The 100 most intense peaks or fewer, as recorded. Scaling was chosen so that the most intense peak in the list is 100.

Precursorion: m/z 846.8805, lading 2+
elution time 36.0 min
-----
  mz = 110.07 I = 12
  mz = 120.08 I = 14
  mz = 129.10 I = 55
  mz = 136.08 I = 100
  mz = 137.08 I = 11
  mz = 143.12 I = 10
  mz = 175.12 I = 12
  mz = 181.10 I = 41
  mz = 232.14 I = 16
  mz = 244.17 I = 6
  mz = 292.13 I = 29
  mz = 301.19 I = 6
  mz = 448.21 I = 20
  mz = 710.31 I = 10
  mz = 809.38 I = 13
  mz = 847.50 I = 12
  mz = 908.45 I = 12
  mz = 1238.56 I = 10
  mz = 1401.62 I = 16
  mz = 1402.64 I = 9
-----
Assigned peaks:
- y1 +R, 175.12
- y2 +G, 232.14
- y4 +SE, 448.21
- y6 +FD, 710.31
- y7 +V, 809.38
- y8 +V, 908.45
- y11 +NTD, 1238.56
- y12 +Y, 1401.62
- b2 +YQ, 292.13
- imm(F), 120.08
- imm(Y), 136.08
- imm(Y) isotope, 137.08
- y12 isotope, 1402.64
Sequences that fit:
  YQYNTDVVFDSEGR (firm, 99%)
Modifications: none | Molecular formula: C74H105N19O27 | Share of listed intensity explained: 66% | Protein match: CN hydrolase domain-containing protein (A0A9L0RVT4) | Position in protein: 159-172 | Observed mass: 1691.746 Da | Order not fixed by the main ion series: Y1-Q2, N4-D6, F9-D10, S11-E12

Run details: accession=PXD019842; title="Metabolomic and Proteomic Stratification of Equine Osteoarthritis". Sample source (organism): Equus caballus. Synovial fluid from horses with varying osteoarthritis severity was analysed by label-free proteomics, both native and after ProteoMiner depletion. The study aims to find protein markers that stratify osteoarthritis severity. The protease used was trypsin. Spectrometer: Q Exactive.